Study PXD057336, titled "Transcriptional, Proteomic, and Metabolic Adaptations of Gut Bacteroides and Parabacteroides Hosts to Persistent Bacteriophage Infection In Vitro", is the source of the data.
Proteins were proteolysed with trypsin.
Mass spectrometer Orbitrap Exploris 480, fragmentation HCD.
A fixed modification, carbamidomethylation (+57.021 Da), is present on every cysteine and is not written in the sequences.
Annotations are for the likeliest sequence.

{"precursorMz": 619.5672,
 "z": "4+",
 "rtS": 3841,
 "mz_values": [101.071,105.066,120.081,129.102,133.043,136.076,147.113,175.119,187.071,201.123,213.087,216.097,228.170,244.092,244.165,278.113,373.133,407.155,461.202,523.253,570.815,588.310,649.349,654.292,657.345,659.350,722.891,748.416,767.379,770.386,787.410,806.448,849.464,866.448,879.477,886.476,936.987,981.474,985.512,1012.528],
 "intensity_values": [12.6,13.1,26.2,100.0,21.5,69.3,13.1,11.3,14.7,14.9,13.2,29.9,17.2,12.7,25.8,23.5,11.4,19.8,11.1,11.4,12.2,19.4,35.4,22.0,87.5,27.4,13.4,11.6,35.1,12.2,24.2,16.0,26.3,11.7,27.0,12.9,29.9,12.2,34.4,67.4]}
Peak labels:
| m/z | ion |
|---|---|
| 175.119 | y1 |
| 722.891 | y12++ |
| 879.477 | y15++ |
| 936.987 | y16++ |
| 985.512 | y17++ |
| 657.345 | y17+++ |
| 278.113 | b2 |
| 407.155 | b3 |
| 136.076 | imm. Y |
First choice: YNEVPDAELPRTESLKDTIER (0.90)
Modifications: none
Elemental formula: C106H171N29O39
Calculated monoisotopic mass: 2474.2289 Da
Error: +4.4 ppm
Share of listed intensity explained: 31%
Precursor neutral mass: 2474.240 Da
Order taken from the database: Y1-N2, A7-L9, P10-E20
Apparently also in the isolation window: QLKPETLCVQAGWTPK [z=3] - y1 147.113, y2 244.165, y5 588.310, y6 659.350, y7 787.410, y8 886.476